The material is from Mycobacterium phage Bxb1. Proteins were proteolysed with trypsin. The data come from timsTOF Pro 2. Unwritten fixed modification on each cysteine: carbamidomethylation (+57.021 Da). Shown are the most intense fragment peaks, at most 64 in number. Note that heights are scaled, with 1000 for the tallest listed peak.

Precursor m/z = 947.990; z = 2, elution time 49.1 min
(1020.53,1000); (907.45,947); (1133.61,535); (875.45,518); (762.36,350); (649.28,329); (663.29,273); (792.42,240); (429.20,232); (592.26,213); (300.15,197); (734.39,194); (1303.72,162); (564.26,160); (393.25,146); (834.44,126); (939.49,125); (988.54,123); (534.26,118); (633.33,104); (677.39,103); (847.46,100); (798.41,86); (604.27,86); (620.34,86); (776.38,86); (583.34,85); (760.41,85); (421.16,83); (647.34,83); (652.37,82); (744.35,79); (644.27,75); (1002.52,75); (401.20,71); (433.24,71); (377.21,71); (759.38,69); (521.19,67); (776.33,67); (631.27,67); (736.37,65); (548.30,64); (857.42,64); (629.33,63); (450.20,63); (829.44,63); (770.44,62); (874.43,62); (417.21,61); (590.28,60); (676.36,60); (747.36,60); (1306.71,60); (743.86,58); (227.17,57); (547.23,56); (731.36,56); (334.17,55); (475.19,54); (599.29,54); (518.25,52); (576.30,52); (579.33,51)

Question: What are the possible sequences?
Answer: VEAEYGLLIN[Deamidated]DVNAFVK
Estimated confidence: firm

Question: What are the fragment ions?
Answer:
393.25	y3 +FVK
677.39	y6 +VNA
792.42	y7 +D
907.45	y8 +N[Deamidated]
1020.53	y9 +I
1133.61	y10 +L
1303.72	y12 +GL
652.37	y12++
798.41	y14++ +EY
300.15	b3 +VEA
429.20	b4 +E
592.26	b5 +Y
649.28	b6 +G
762.36	b7 +L
875.45	b8 +L
988.54	b9 +I
1002.52	y9-H2O
631.27	b6-H2O
744.35	b7-H2O
401.20	a4
564.26	a5
939.49	precursor-NH3++
227.17	internal LL
334.17	internal YGL

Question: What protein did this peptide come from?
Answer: Major capsid protein (14, Q9B0A7), residues 284 to 300.

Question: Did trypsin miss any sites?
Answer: There are none.

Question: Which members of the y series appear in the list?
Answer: y3, y6, y7, y8, y9, y10, y12 and y14.

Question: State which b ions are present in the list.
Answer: b3, b4, b5, b6, b7, b8 and b9.